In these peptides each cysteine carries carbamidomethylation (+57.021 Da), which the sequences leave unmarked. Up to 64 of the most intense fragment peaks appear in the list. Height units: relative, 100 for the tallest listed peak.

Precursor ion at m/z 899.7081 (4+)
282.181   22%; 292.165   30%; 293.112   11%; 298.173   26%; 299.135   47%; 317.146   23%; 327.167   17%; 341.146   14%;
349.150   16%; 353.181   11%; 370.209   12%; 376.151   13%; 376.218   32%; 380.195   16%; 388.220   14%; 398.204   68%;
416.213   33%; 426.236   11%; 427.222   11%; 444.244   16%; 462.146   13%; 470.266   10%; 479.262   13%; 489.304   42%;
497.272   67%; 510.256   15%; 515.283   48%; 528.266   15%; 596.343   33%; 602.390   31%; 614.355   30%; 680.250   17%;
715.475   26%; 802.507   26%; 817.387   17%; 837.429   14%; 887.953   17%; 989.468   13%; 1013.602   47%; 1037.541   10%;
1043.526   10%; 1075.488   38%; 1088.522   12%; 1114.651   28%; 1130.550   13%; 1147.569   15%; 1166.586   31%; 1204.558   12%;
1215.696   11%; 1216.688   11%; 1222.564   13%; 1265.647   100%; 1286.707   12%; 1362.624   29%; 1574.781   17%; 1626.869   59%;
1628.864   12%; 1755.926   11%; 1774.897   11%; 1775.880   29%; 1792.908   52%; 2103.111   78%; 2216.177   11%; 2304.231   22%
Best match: ASGTVVVSDSGDFASIGQYKPQDATTNPSLILAASK
Confidence: 0.98
Close rivals: none close
Chemical formula: C156H251N41O56
Backbone bonds with an ion: 17 of 35
Organism: Verticillium dahliae
Matched peaks:
282.181   22% = n/a; 292.165   30% = int YK; 293.112   11% = n/a; 298.173   26% = n/a; 299.135   47% = b4-H2O; 317.146   23% = b4; 327.167   17% = n/a; 341.146   14% = int PQD;
349.150   16% = int GQY; 353.181   11% = n/a; 370.209   12% = n/a; 376.151   13% = n/a; 376.218   32% = y4; 380.195   16% = n/a; 388.220   14% = a5; 398.204   68% = b5-H2O;
416.213   33% = b5; 426.236   11% = n/a; 427.222   11% = n/a; 444.244   16% = n/a; 462.146   13% = n/a; 470.266   10% = n/a; 479.262   13% = n/a; 489.304   42% = y5;
497.272   67% = b6-H2O; 510.256   15% = n/a; 515.283   48% = b6; 528.266   15% = n/a; 596.343   33% = b7-H2O; 602.390   31% = y6; 614.355   30% = b7; 680.250   17% = n/a;
715.475   26% = y7; 802.507   26% = y8; 817.387   17% = n/a; 837.429   14% = n/a; 887.953   17% = n/a; 989.468   13% = n/a; 1013.602   47% = y10; 1037.541   10% = n/a;
1043.526   10% = n/a; 1075.488   38% = b12; 1088.522   12% = n/a; 1114.651   28% = y11; 1130.550   13% = n/a; 1147.569   15% = n/a; 1166.586   31% = n/a; 1204.558   12% = b13-H2O;
1215.696   11% = y12; 1216.688   11% = n/a; 1222.564   13% = b13; 1265.647   100% = n/a; 1286.707   12% = n/a; 1362.624   29% = b15-H2O; 1574.781   17% = n/a; 1626.869   59% = y16;
1628.864   12% = n/a; 1755.926   11% = n/a; 1774.897   11% = n/a; 1775.880   29% = n/a; 1792.908   52% = n/a; 2103.111   78% = y20; 2216.177   11% = y21; 2304.231   22% = n/a

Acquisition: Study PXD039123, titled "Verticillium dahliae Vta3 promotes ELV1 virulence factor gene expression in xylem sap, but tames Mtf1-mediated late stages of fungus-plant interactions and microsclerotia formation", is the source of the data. Sample species: Verticillium dahliae JR2. Sample details: strain: JR2; material: mycelium; medium: potato dextrose medium; time: 5 days growth; extract: GFP-Trap pull-down eluate. The digestion used trypsin. The mass spectrometer used for acquisition was Q Exactive HF. Peaks come from MaxQuant's processed lists, in which most multiply charged fragments are given as 1+.